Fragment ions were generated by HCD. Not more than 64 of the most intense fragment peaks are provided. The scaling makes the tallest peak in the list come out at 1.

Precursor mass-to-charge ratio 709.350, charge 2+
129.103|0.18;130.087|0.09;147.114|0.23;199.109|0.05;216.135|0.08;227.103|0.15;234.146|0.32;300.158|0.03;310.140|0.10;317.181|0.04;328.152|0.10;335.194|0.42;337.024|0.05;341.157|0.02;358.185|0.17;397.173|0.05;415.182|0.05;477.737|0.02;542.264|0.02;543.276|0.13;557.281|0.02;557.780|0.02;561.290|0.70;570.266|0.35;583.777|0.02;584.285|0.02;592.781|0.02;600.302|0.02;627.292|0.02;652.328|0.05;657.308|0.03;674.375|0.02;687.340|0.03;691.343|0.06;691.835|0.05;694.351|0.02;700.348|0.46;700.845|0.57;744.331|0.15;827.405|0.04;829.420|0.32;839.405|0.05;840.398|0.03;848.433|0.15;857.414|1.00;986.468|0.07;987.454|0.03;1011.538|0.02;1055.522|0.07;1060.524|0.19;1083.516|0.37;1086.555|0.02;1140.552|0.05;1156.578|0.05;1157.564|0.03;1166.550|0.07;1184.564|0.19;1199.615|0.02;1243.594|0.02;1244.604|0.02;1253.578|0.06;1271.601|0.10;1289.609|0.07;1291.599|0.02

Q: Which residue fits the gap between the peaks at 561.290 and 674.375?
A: Delta = 113.085; match: leucine or isoleucine (L/I) (residue mass 113.084).

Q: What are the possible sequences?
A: NSRPDSSLPETSK
Probability: 0.99

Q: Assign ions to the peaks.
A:
ion	m/z
y1+	147.114
y2+	234.146
y3+	335.194
y5+	561.290
y6+	674.375
y8+	848.433
y10+	1060.524
y12++	652.328
b3+	358.185
b5+	570.266
b6+	657.308
b7+	744.331
b8+	857.414
b9++	477.737
b10+	1083.516
b10++	542.264
b11+	1184.564
b11++	592.781
b12+	1271.601
y1-H2O+	129.103
y1-NH3+	130.087
y2-H2O+	216.135
y3-H2O+	317.181
y5-H2O+	543.276
y11-NH3++	600.302
b3-NH3+	341.157
b8-H2O+	839.405
b8-NH3+	840.398
b11-H2O+	1166.550
b11-H2O++	583.777
b12-H2O+	1253.578
b12-H2O++	627.292
a8+	829.420
a10+	1055.522
a12+	1243.594
p-H2O++	700.348
p-NH3++	700.845
int. PE-CO	199.109
int. PE	227.103
int. PET-H2O	310.140
int. PET	328.152
int. PETS	415.182
a12+ iso1	1244.604

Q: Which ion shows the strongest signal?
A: What appears at m/z 857.414 is b8+, namely the first 8 residues (NSRPDSSL), charge 1+.

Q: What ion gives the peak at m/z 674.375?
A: m/z 674.375 is identified as y6+, representing the last 6 residues (LPETSK), charge 1+.

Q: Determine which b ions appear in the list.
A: b3, b5, b6, b7, b8, b9, b10, b11 and b12.